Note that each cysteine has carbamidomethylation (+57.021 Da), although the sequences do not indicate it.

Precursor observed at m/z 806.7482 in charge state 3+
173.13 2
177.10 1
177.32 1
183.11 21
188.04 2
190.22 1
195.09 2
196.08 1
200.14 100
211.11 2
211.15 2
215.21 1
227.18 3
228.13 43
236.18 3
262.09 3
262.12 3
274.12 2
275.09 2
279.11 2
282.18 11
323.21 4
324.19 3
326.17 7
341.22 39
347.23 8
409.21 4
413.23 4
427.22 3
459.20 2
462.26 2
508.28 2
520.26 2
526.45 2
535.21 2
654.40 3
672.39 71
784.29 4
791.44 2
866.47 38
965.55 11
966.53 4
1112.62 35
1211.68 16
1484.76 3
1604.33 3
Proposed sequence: NLLAGGFGGM[Oxidation]CLVFVGHPLDTVK 90%
Mods: oxidation on M10
Elemental formula: C109H172N28O30S2
Theoretical neutral mass: 2417.2236 Da
Stretches of unproven order: N1-L2, A4-L12, G16-H17, P18-L19, T21-K23
Explained peaks: 347.23 -> y3; 462.26 -> y4; 672.39 -> y6; 866.47 -> y8; 965.55 -> y9; 1112.62 -> y10; 1211.68 -> y11; 228.13 -> b2; 341.22 -> b3; 791.44 -> y7-H2O; 211.11 -> b2-NH3; 323.21 -> b3-H2O; 324.19 -> b3-NH3; 200.14 -> a2; 195.09 -> internal GH; 211.15 -> internal PL; 227.18 -> internal LL; 262.09 -> internal GGM[Oxidation]; 262.12 -> internal GGF; 274.12 -> internal CL; 326.17 -> internal PLD; 427.22 -> internal PLDT; 520.26 -> internal CLVF

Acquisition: The sample was taken from Mus musculus. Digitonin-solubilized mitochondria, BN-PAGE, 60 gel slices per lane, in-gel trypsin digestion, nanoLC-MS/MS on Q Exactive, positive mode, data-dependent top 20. Experimental condition: material: heart mitochondria; extract: digitonin, BN-PAGE gel slices. The digestion used trypsin. Mass spectrometer: Q Exactive. Note that fragments of known charge are reported as if singly charged.